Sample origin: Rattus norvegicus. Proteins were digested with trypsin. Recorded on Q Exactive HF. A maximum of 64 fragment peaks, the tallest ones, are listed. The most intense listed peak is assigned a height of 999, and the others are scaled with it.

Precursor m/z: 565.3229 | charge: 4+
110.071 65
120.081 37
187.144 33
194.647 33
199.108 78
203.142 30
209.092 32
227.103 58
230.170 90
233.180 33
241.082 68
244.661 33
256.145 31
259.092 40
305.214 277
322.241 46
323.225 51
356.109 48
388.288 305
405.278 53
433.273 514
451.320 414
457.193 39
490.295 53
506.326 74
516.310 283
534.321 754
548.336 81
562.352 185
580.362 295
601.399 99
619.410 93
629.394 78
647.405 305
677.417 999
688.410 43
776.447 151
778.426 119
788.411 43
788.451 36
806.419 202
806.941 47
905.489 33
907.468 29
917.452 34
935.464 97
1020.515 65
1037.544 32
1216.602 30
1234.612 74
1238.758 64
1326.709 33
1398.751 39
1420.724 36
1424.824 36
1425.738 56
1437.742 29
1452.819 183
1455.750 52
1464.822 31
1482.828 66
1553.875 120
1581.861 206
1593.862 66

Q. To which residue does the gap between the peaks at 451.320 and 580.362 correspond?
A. Subtraction gives 129.042, which matches the residue mass of glutamate (E) (129.043).

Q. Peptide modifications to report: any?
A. Yes, it bears a TMTpro tag on the N-terminus, a TMTpro tag on K7 and a TMTpro tag on K11.

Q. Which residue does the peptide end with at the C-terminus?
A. The residue is lysine (K).

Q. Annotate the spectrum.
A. 451.320 is y1, 580.362 is y2, 677.417 is y3, 1238.758 is y5, 1482.828 is y7, 433.273 is b1, 534.321 is b2, 647.405 is b3, 776.447 is b4, 905.489 is b5, 1020.515 is b6, 1452.819 is b7, 1581.861 is b8, 562.352 is y2-H2O, 788.451 is y4-H2O, 1464.822 is y7-H2O, 1593.862 is y8-H2O, 516.310 is b2-H2O, 629.394 is b3-H2O, 405.278 is a1, 506.326 is a2, 619.410 is a3, 1424.824 is a7, 1553.875 is a8, 199.108 is internal EP-CO, 209.092 is internal EP-H2O, 227.103 is internal EP, 241.082 is internal EE-H2O, 259.092 is internal EE, 548.336 is internal DK[+304.2071], 806.419 is internal EEDK[+304.2071], 305.214 is whole tag

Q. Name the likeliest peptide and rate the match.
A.
#1 [+304.2071]-QTIEEDK[+304.2071]EPEK[+304.2071] [99%]

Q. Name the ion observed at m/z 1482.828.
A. m/z 1482.828 represents y7, namely the last 7 residues (EDKEPEK), charge 1+.

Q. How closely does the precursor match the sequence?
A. The error is +0.1 ppm, given a calculated m/z of 565.3229.

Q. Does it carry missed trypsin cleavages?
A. It contains 1, located after K7.

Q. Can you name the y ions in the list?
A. y1, y2, y3, y5 and y7.